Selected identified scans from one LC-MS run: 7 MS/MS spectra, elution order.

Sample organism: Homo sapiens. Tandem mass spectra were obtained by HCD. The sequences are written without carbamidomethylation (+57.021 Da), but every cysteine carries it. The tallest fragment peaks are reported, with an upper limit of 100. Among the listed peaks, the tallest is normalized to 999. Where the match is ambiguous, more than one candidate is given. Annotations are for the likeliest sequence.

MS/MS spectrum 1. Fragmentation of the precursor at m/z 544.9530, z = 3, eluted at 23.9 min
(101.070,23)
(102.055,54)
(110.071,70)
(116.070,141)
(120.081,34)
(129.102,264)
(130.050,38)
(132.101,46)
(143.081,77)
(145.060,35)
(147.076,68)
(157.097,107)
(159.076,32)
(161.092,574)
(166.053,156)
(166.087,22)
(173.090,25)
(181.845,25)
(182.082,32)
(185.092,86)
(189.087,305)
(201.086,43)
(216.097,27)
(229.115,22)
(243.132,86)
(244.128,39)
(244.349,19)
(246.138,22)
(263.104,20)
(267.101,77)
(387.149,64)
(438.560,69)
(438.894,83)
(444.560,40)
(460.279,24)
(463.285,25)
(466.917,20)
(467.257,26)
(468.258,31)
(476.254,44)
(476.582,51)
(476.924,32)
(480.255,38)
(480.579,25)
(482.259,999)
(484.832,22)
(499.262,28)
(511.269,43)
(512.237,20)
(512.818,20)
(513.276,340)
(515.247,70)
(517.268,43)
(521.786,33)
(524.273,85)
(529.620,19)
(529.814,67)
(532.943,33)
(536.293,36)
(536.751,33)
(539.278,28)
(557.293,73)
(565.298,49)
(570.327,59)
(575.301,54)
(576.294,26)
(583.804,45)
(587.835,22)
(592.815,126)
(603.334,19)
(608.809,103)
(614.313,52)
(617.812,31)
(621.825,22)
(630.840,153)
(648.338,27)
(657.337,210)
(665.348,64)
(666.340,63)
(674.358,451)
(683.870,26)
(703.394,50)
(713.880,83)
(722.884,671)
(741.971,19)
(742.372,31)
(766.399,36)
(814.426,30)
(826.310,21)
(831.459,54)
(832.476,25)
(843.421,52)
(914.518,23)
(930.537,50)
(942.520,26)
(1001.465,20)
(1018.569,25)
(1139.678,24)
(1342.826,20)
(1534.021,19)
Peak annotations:
ion	m/z
y1	132.101
y4	460.279
y5	575.301
y6	703.394
y7	831.459
y9 2+	529.814
y11 2+	630.840
y12 2+	674.358
y13 2+	722.884
y13 3+	482.259
y14 2+	766.399
y14 3+	511.269
b2	189.087
y2-H2O	243.132
y5-H2O	557.293
y7-NH3	814.426
y12-H2O 2+	665.348
y13-H2O 2+	713.880
b14-H2O 2+	742.372
a2	161.092
p-NH3 3+	539.278
internal PSSD	387.149
internal PSSDK	515.247
internal PSSDKV	614.313
Q immonium	101.070
E immonium	102.055
Putative IDs: {"TSPSSDKVQKDKAEL": 0.99}
Chemical formula: C68H117N19O27 | Protein: Vitamin K-dependent gamma-carboxylase (GGCX, P38435) | Residues: 10-24

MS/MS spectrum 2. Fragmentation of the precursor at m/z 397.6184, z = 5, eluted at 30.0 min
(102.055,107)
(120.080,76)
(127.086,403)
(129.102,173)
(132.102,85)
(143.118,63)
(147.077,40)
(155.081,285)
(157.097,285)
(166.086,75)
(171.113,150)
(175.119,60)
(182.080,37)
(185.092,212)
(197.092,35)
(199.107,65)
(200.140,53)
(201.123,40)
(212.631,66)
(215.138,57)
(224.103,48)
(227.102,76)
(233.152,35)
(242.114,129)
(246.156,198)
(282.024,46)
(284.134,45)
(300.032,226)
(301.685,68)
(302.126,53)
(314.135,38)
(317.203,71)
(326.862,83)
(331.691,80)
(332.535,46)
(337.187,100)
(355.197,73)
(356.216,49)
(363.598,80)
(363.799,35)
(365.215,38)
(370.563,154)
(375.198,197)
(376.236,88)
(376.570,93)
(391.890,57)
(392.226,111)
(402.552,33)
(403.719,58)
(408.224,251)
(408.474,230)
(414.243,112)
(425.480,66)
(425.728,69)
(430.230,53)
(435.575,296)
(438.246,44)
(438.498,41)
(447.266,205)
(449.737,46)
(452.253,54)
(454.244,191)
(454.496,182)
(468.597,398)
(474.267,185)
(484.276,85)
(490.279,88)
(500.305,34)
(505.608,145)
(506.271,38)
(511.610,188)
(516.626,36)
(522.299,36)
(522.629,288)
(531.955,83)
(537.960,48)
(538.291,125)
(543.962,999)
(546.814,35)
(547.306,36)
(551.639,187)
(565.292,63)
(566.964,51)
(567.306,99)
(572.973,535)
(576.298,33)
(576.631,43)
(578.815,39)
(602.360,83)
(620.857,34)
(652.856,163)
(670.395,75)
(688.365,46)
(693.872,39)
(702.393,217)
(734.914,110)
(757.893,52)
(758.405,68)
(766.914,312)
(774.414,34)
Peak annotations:
ion	m/z
y1	175.119
y2	246.156
y3	375.198
y4	474.267
y5	602.360
y5 2+	301.685
y7	774.414
y10 3+	402.552
y11 2+	652.856
y11 3+	435.575
y12 2+	702.393
y12 3+	468.597
y13 2+	766.914
y13 3+	511.610
y14 3+	543.962
y15 3+	572.973
y16 5+	363.598
b2	171.113
b4	355.197
b5	452.253
y11-CH4SO 2+	620.857
y12-CH4SO 2+	670.395
y13-CH4SO 2+	734.914
y13-NH3 2+	758.405
b4-H2O	337.187
a2	143.118
internal GPS-H2O	224.103
internal GPS	242.114
internal SPE	314.135
E immonium	102.055
y16 5+ isotope	363.799
Putative IDs: {"IGPSPEVVRKM(+15.99)GDKVEAR": 0.99}
Chemical formula: C84H146N26O27S | Protein: Pyruvate carboxylase, mitochondrial (PC, P11498) | Residues: 139-156

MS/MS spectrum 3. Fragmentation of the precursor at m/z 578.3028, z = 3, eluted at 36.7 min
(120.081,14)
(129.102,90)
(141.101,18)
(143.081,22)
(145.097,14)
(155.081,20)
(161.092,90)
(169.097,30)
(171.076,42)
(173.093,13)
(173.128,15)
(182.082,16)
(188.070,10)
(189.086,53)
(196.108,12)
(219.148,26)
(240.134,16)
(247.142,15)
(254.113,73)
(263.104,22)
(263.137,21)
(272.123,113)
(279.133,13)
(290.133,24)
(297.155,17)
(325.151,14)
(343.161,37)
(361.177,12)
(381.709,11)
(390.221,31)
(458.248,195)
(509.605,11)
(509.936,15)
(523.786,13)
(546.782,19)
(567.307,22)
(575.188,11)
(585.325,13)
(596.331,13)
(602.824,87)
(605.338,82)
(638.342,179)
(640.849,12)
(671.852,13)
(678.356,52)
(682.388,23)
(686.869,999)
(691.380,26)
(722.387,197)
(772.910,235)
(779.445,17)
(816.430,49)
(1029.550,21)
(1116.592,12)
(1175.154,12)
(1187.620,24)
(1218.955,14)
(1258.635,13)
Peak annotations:
ion	m/z
y1	182.082
y8 2+	523.786
y9 2+	567.307
y10 2+	602.824
y11 2+	638.342
y12 2+	686.869
y13 2+	722.387
y14 2+	772.910
y15 2+	816.430
b2	189.086
b3	290.133
y8-NH3	1029.550
y10-NH3	1187.620
y12-NH3 2+	678.356
b2-H2O	171.076
b3-H2O	272.123
b4-H2O	343.161
a2	161.092
internal AP-CO	141.101
internal AA	143.081
internal TA-CO	145.097
internal TA-H2O	155.081
internal AP	169.097
internal TA	173.093
internal APA	240.134
Putative IDs: {"TSTAPAASPNVRRLEY": 0.99}
Chemical formula: C74H121N23O25 | Protein: Pyruvate carboxylase, mitochondrial (PC, P11498) | Residues: 19-34

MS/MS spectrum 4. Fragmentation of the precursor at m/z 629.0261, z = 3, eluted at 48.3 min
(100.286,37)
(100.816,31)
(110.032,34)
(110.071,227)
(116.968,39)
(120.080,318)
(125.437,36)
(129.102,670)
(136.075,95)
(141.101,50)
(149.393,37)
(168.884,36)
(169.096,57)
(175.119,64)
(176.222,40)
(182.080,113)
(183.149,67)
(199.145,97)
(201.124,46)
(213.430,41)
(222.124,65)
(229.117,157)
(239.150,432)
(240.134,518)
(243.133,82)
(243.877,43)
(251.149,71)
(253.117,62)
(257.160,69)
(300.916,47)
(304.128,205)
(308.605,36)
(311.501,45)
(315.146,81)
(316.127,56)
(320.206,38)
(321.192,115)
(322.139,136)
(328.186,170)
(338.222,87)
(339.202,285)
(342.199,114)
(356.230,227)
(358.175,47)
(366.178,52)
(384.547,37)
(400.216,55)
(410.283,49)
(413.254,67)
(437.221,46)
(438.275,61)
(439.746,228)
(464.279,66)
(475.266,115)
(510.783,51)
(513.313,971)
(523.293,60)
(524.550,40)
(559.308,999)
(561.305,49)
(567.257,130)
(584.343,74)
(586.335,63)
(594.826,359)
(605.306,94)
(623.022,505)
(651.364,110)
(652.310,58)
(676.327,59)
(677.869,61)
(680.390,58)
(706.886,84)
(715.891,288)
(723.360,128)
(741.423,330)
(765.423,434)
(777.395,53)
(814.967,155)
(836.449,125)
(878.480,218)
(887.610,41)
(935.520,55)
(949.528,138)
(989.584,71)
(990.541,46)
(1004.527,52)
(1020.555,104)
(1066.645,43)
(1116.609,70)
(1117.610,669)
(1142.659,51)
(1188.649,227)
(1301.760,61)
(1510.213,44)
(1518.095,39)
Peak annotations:
ion	m/z
y1	175.119
y4	513.313
y6	741.423
y7	878.480
y7 2+	439.746
y8	949.528
y8 2+	475.266
y9	1020.555
y9 2+	510.783
y10	1117.610
y10 2+	559.308
y11	1188.649
y11 2+	594.826
y12 2+	651.364
y13 2+	715.891
y14 2+	765.423
y15 2+	814.967
b2	257.160
b3	356.230
b5	584.343
y13-H2O 2+	706.886
b2-H2O	239.150
b2-NH3	240.134
b2-H2O 2+	120.080
b3-H2O	338.222
b3-NH3	339.202
b4-NH3	438.275
b6-NH3	680.390
b10-H2O	989.584
b13-H2O 2+	677.869
p-H2O 3+	623.022
internal AP-CO	141.101
internal AP	169.096
internal VV	199.145
internal VE-CO	201.124
internal VE	229.117
internal EI	243.133
internal HL	251.149
internal VVE	328.186
internal HLD	366.178
internal PAAHLD	605.306
H immonium	110.071
Putative IDs: {"QKVVEIAPAAHLDPQLR": 0.99}
Chemical formula: C84H141N25O24 | Protein: Pyruvate carboxylase, mitochondrial (PC, P11498) | Residues: 272-288

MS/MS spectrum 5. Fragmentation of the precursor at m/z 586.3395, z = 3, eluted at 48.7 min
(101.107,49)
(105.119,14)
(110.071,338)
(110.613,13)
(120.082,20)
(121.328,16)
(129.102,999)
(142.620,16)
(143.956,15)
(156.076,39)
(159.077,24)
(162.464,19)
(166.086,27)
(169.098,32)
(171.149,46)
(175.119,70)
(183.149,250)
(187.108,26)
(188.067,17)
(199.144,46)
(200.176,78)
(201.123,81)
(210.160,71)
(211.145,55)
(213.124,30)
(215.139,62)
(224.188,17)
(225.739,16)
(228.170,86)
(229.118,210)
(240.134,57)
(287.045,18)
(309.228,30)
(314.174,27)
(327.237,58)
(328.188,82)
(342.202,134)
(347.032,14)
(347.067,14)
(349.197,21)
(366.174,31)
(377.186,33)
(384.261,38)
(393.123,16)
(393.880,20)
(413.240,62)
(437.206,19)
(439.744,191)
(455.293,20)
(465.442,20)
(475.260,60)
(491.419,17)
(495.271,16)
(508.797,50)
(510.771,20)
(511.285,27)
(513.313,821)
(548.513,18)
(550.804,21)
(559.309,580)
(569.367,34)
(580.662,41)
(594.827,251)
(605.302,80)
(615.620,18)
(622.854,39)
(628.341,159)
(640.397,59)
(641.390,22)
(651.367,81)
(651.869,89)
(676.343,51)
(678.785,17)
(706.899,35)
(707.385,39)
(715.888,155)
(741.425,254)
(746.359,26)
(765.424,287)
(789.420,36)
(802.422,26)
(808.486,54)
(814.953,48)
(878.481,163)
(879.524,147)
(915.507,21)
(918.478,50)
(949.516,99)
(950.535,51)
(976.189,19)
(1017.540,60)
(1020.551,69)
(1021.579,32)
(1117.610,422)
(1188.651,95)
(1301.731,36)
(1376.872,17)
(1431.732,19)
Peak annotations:
ion	m/z
y1	175.119
y4	513.313
y5	628.341
y6	741.425
y7	878.481
y7 2+	439.744
y8	949.516
y8 2+	475.260
y9	1020.551
y10	1117.610
y10 2+	559.309
y11	1188.651
y11 2+	594.827
y12	1301.731
y12 2+	651.367
y13 2+	715.888
y14 2+	765.424
y15 2+	814.953
b2	228.170
b3	327.237
b5	569.367
b6	640.397
b8	808.486
b9	879.524
b10 2+	508.797
b12 2+	622.854
y10-NH3 2+	550.804
y13-NH3 2+	707.385
b2-H2O	210.160
b2-NH3	211.145
b3-H2O	309.228
a1	101.107
a2	200.176
p-NH3 3+	580.662
internal AP	169.098
internal VV-CO	171.149
internal VV	199.144
internal VE-CO	201.123
internal VE	229.118
internal APA	240.134
internal VVE	328.188
internal VEI	342.202
internal HLD	366.174
internal VEIA	413.240
internal PAAHLD	605.302
H immonium	110.071
y12 2+ isotope	651.869
Putative IDs: {"KVVEIAPAAHLDPQLR": 0.99}
Chemical formula: C79H133N23O22 | Protein: Pyruvate carboxylase, mitochondrial (PC, P11498) | Residues: 273-288

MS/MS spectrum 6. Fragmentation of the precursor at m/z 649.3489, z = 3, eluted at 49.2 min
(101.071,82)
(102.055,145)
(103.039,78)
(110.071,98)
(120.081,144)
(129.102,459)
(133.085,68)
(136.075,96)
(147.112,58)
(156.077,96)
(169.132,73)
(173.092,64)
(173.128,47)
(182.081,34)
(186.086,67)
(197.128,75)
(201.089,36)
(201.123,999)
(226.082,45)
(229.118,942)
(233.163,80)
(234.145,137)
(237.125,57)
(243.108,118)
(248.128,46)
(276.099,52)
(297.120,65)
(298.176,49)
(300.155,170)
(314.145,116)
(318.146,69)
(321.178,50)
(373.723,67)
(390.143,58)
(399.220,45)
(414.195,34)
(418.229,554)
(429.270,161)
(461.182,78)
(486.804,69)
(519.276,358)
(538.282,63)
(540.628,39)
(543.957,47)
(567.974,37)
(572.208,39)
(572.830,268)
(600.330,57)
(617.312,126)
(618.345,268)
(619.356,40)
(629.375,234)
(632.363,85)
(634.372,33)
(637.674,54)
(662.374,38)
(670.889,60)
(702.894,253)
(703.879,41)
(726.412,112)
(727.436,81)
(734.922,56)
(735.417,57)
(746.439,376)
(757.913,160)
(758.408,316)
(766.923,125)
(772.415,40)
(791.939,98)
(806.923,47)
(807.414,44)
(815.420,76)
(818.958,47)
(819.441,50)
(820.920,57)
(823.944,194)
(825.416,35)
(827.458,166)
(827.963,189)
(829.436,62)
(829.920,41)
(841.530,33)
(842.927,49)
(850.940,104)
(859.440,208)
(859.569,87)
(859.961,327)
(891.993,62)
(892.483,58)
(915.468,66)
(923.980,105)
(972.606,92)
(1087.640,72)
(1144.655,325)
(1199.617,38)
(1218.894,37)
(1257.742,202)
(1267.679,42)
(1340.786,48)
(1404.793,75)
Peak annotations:
ion	m/z
y1	147.112
y2	234.145
y3	321.178
y4	418.229
y5	519.276
y6	618.345
y7	746.439
y7 2+	373.723
y9	972.606
y9 2+	486.804
y10	1087.640
y11	1144.655
y11 2+	572.830
y12	1257.742
y12 2+	629.375
y13 2+	702.894
y14 2+	766.923
y15 2+	823.944
y17 2+	923.980
b2	229.118
b3	300.155
b4	414.195
y1-H2O	129.102
y6-H2O	600.330
y13-CH4SO 2+	670.889
y14-CH4SO 2+	734.922
y14-H2O 2+	757.913
y14-NH3 2+	758.408
y15-CH4SO 2+	791.939
y15-NH3 2+	815.420
y16-NH3 2+	850.940
y17-NH3 2+	915.468
a2	201.123
internal EA-CO	173.092
internal AN	186.086
internal EA	201.089
internal NQ	243.108
internal QM(+15.99)	276.099
internal VTP	298.176
internal ANQ	314.145
internal M(+15.99)LG	318.146
internal NQM(+15.99)	390.143
internal LGDL	399.220
internal ANQM(+15.99)	461.182
Q immonium	101.071
E immonium	102.055
Putative IDs: {"VEANQM(+15.99)LGDLIKVTPSSK": 0.99}
Chemical formula: C83H144N22O29S | Protein: Pyruvate carboxylase, mitochondrial (PC, P11498) | Residues: 895-912

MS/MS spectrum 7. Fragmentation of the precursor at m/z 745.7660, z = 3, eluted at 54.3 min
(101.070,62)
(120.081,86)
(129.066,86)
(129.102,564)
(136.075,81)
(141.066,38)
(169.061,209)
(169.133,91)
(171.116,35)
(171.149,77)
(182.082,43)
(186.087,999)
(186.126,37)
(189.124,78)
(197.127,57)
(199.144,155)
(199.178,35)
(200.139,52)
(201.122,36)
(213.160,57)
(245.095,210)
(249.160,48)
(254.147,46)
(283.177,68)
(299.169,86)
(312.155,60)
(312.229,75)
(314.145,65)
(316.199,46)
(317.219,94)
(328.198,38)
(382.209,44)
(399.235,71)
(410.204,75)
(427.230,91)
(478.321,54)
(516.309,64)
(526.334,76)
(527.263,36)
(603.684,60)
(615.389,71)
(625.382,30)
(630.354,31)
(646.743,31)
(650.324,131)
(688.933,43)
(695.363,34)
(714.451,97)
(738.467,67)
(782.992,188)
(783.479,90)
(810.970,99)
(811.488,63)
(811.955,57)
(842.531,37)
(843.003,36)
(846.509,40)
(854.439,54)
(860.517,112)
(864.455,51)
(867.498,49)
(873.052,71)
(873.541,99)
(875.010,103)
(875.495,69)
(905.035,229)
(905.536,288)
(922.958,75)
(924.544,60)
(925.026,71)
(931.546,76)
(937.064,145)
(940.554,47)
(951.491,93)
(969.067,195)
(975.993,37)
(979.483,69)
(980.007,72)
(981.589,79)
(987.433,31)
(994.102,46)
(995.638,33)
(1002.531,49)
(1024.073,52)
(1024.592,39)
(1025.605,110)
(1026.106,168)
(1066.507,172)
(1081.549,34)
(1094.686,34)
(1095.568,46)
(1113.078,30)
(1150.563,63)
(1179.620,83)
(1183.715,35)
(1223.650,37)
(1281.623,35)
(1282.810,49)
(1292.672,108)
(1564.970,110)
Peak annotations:
ion	m/z
y2	189.124
y3	317.219
y6	516.309
y7	615.389
y8	714.451
y9	842.531
y10 2+	478.321
y13	1282.810
y16	1564.970
y16 2+	782.992
y18 2+	905.035
y19 2+	940.554
y20 2+	969.067
y21 2+	1025.605
b2	186.087
b3	299.169
b5	427.230
b16 2+	810.970
b21 2+	1024.073
y19-H2O 2+	931.546
y20-CH4SO 2+	937.064
b2-NH3	169.061
b5-NH3	410.204
a5	399.235
internal PGK	283.177
internal AGAK	328.198
internal PM(+15.99)PGK	527.263
Q immonium	101.070
y18 2+ isotope	905.536
y21 2+ isotope	1026.106
Putative IDs: {"GQIGAPM(+15.99)PGKVIDIKVVAGAKVA": 0.99}
Chemical formula: C100H175N27O28S | Protein: Pyruvate carboxylase, mitochondrial (PC, P11498) | Residues: 1110-1132